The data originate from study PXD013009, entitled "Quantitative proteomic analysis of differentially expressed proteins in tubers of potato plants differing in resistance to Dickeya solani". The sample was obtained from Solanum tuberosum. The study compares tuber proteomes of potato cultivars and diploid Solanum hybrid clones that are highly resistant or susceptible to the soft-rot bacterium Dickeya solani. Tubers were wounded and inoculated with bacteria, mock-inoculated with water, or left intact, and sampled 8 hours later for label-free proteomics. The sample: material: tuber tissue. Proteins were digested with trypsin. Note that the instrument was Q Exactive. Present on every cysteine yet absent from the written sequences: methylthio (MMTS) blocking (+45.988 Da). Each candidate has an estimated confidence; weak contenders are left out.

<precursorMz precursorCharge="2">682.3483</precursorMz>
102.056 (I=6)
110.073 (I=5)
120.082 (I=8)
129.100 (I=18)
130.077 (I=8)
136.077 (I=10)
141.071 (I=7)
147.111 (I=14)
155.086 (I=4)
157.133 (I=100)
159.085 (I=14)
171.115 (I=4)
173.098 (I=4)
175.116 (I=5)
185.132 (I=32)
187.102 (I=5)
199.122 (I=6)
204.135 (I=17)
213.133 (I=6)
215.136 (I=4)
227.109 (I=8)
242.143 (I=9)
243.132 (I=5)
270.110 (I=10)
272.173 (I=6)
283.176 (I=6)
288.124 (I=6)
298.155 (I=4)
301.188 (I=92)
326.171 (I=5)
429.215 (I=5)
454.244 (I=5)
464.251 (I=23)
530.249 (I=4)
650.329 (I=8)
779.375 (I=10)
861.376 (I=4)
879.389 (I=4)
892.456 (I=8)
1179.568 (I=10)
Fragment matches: imm(E) at 102.056, imm(Y) at 136.077, y1 at 147.111, a2 at 157.133, b2 at 185.132, y2 at 204.135, y3-H2O at 283.176, y3 at 301.188, internal-IEW at 429.215, y4 at 464.251, y5 at 650.329, y6 at 779.375, y7 at 892.456, y10 at 1179.568
Top candidate: AIGTEIEWYPGK (prob. 0.99)
Modifications: none | Monoisotopic mass: 1362.6820 Da | Explained intensity: 67% | Backbone bonds with an ion: 8 of 11 | Residues the ladder does not order: A1-I2, G3-E5